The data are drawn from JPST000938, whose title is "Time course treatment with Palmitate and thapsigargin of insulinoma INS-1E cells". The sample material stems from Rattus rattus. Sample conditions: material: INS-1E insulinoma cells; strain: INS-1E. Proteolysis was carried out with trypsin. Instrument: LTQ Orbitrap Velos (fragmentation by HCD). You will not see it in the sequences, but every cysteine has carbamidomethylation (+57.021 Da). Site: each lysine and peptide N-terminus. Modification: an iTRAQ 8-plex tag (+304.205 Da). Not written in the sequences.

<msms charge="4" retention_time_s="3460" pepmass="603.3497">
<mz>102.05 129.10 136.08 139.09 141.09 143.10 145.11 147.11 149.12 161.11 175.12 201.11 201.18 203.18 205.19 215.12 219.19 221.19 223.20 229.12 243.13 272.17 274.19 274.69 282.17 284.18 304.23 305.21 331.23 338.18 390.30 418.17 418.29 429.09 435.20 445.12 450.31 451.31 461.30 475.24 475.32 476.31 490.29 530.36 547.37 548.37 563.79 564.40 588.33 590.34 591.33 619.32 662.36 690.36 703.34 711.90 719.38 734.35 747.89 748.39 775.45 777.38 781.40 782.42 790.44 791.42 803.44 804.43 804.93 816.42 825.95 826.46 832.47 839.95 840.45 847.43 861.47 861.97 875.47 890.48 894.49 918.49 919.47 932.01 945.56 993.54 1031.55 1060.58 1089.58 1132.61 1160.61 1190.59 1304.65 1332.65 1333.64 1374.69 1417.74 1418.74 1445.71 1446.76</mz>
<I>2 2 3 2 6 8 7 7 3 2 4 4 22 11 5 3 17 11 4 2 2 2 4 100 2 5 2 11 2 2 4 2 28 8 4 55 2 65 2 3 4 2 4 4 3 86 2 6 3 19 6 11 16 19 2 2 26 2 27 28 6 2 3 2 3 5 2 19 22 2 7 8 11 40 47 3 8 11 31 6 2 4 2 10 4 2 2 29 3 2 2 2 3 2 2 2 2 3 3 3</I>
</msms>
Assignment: LGDEILDYRDLAALPK (99%)
Modified residues: only the fixed ones
Bonds covered: 13 of 15
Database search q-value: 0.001
Measured neutral mass: 2409.370 Da
Stretches of unproven order: Y8-D10
Annotation:
y1	451.31
y2	548.37
y2++	274.69
y3++	331.23
b1	418.29
b2	475.32
b3	590.34
b4	719.38
b5	832.47
b6	945.56
b7	1060.58
b10++	747.89
b11++	804.43
b12++	839.95
b13++	875.47
b14++	932.01
y2-H2O	530.36
a1	390.30
internal-LD	229.12
internal-EI	243.13
internal-DYR	435.20
immonium E	102.05
immonium Y	136.08
cleaved tag	305.21
b10++ isotope	748.39
b11++ isotope	804.93
b12++ isotope	840.45